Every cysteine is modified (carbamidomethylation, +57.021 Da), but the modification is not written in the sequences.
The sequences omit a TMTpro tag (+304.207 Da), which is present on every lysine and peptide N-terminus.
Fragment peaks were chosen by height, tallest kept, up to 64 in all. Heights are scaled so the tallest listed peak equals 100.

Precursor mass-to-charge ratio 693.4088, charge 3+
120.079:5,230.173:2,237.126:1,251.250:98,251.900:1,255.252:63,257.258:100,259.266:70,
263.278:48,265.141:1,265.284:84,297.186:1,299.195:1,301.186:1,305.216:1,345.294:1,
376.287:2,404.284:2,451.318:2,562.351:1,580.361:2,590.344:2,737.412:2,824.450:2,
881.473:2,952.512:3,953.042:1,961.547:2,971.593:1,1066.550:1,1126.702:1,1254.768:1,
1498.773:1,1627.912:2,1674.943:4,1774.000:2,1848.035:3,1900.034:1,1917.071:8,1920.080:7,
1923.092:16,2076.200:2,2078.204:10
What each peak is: y1 +K (451.318) | y2 +E (580.361) | y4 +NK (1126.702) | y6 +GA (1254.768) | y10 (1674.943) | b1 +V (404.284) | b3 +GE (590.344) | b4 +F (737.412) | b5 +S (824.450) | b6 +G (881.473) | b7 +A (952.512) | b8 +N (1066.550) | b10 +KE (1627.912) | a1 (376.287) | a3 (562.351) | precursor (2078.204) | imm. F (120.079) | whole tag (305.216)
Interpretation: VGEFSGANKEK
Posterior probability: 90%
Mods: only the fixed ones | Elemental formula: C74[13C]21H155N17[15N]6O27 | Monoisotopic mass: 2077.1989 Da | Error: +2.7 ppm | Share of listed intensity explained: 8% | Cleavages seen: 9 of 10 | Protein match: Thioredoxin (Txn, A0A8C2LND3) | Location: 86-96 | Protein's organism: Cricetulus griseus | Precursor neutral mass: 2077.205 Da | Order not fixed by the main ion series: G2-E3

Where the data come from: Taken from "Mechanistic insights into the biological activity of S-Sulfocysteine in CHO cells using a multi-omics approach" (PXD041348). Origin (species): Cricetulus griseus. Sample details: run type: fraction series; strain: CHO-K1 GS; material: cells; extract: tryptic peptides, high pH reversed-phase fraction; fraction: fraction 3. Digestion: trypsin. Instrument used: timsTOF Pro.